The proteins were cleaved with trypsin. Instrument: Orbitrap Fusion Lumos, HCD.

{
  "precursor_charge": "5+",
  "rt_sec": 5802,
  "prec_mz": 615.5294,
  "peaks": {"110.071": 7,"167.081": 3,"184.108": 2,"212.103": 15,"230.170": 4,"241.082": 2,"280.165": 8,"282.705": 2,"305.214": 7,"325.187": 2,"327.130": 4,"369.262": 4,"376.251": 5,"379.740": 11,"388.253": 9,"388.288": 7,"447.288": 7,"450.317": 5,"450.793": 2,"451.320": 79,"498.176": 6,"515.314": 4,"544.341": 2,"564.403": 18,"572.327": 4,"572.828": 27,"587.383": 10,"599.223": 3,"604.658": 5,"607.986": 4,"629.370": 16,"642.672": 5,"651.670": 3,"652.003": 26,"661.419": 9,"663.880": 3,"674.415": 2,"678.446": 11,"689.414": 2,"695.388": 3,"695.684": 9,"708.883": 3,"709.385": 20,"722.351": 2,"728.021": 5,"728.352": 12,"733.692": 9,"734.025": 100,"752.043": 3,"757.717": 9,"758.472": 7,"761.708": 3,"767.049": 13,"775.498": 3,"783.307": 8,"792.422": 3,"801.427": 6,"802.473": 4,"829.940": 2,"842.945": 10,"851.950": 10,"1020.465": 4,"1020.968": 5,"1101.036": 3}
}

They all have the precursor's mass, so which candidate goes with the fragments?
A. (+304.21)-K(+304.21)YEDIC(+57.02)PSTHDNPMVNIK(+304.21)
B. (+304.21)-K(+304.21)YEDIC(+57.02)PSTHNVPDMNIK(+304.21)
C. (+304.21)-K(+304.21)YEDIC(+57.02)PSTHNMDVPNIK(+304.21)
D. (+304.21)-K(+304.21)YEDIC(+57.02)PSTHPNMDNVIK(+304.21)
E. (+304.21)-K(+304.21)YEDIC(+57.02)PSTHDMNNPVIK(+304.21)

(+304.21)-K(+304.21)YEDIC(+57.02)PSTHNMDVPNIK(+304.21), listed as C.

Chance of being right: 99%
Peak annotations: 451.32 (y1); 564.40 (y2); 282.71 (y2++); 678.45 (y3); 775.50 (y4); 388.25 (y4++); 369.26 (b1++); 450.79 (b2++); 515.31 (b3++); 572.83 (b4++); 629.37 (b5++); 709.39 (b6++); 801.43 (b8++); 851.95 (b9++); 652.00 (b11+++); 695.68 (b12+++); 734.03 (b13+++); 767.05 (b14+++); 661.42 (y3-NH3); 758.47 (y4-NH3); 379.74 (y4-NH3++); 792.42 (b8-H2O++); 842.95 (b9-H2O++); 184.11 (internal PN-CO); 212.10 (internal PN); 325.19 (internal PNI); 498.18 (internal HNMD); 110.07 (imm H); 305.21 (tag ion)